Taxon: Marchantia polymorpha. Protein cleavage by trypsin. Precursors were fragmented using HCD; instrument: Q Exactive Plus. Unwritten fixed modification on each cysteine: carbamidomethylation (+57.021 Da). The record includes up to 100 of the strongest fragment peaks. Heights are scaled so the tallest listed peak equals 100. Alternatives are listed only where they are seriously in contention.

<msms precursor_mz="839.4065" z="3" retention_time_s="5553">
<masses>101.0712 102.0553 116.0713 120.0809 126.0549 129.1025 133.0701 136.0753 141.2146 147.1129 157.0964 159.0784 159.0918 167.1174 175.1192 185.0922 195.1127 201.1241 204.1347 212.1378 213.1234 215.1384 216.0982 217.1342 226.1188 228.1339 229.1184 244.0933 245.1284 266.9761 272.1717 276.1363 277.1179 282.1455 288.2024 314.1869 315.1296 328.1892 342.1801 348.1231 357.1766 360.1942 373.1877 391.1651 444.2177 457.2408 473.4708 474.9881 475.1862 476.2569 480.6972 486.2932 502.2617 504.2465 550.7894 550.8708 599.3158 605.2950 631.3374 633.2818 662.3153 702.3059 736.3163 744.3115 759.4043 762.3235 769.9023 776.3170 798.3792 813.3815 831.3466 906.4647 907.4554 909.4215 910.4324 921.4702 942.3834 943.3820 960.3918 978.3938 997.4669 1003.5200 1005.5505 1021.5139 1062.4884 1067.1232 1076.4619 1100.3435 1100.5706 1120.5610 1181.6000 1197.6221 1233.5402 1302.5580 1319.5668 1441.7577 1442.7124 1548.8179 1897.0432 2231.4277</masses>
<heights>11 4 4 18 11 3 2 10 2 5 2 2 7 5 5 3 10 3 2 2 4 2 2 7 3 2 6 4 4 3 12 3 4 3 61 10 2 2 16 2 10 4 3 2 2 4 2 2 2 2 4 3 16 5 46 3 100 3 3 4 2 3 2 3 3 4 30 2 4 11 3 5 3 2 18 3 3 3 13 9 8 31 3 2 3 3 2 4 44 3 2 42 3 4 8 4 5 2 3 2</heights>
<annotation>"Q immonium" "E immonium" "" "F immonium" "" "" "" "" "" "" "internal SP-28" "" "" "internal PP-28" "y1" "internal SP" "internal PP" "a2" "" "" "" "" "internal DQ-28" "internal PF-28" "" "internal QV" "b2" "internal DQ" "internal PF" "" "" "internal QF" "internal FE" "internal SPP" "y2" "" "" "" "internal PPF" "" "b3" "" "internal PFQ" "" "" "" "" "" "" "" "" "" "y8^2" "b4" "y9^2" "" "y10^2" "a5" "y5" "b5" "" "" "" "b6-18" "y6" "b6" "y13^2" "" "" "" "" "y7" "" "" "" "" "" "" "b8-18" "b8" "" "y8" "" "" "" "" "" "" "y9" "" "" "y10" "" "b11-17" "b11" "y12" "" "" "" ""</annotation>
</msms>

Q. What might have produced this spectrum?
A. LDQFEEESPPFPPPFQVEDLR (99%)

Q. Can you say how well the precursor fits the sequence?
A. Since the calculated m/z is 839.4042, the error works out to +2.8 ppm.

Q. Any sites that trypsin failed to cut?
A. The peptide contains none.

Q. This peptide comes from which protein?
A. Protein kinase domain-containing protein (AXG93_2121s1240, A0A176WBA4), residues 220 to 240 (not unique: other genes encoding it, 1).

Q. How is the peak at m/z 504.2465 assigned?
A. It is b4 at m/z 504.2465: the first 4 residues (LDQF), charge 1+.